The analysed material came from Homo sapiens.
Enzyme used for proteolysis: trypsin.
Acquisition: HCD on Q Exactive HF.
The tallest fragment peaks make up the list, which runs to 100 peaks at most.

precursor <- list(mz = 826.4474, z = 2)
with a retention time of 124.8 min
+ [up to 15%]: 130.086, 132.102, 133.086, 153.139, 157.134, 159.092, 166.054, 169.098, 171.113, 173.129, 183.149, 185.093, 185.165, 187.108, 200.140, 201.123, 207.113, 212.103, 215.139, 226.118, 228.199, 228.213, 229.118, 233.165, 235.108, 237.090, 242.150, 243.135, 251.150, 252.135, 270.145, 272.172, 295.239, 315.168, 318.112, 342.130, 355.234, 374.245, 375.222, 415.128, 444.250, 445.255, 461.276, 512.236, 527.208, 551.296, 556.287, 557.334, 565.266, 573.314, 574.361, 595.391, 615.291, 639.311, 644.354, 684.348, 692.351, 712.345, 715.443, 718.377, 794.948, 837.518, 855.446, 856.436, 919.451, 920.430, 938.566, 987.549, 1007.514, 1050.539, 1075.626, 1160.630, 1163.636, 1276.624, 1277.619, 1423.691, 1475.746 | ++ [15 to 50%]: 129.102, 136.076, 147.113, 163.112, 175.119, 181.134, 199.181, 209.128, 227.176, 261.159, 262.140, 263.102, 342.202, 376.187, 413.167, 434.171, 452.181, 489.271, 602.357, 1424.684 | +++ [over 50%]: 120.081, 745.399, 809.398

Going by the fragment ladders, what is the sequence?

In neutral form, the 2+ precursor at m/z 826.4474 has a mass of 1650.880 Da.

The y ladder begins at 19.018 (water plus a proton) and is read from the C-terminus:
y1 166.054: +147.036 = M(+15.99)
y2 237.090: +71.036 = A
y ion 615.291: +378.201 = a gap, left open
y ion 712.345: +97.054 = P
y ion 809.398: +97.053 = P
y ion 1050.539: +241.141 = a gap (could be L/I + Q, in either order)
Whole peptide (MH+) minus the last y ion: 601.35 = a gap, left open

Stepping through the b ions from the N-terminus, beginning from a proton (1.007):
b2 227.176: +226.169 = a mass that would fit L/I + L/I
b3 342.202: +115.026 = D
b4 489.271: +147.069 = F
b5 602.357: +113.086 = L/I
b6 715.443: +113.086 = L/I

Joining the ladders at b 715.443 and y 809.398: 128.05 = Q

Together the steps give <gap 226.169>DFLLQPP<gap 378.201>AM[+15.9949], with each open stretch written as its mass. Mass does not tell L from I, so L stands for either.

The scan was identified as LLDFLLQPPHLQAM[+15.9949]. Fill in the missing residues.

- LL: calculated 226.168, observed 226.169
- HLQ: calculated 378.202, observed 378.201
Peptide mass: 1650.880 Da (calculated).

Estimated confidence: 99%
Annotated peaks: 809.40: y7, 120.08: F immonium, 745.40: y7-CH4SO, 376.19: int(LDF), 489.27: b4, 199.18: a2, 342.20: b3, 227.18: b2, 602.36: b5, 920.43: y8-NH3, 461.28: a4, 1050.54: y9, 615.29: y5, 574.36: a5, 712.35: y6, 573.31: int(PPHLQ), 445.26: int(PPHL), 644.35: int(PPHLQA), 551.30: y5-CH4SO, 374.25: int(FLL), 166.05: y1, 237.09: y2, 355.23: int(LLQ), 715.44: b6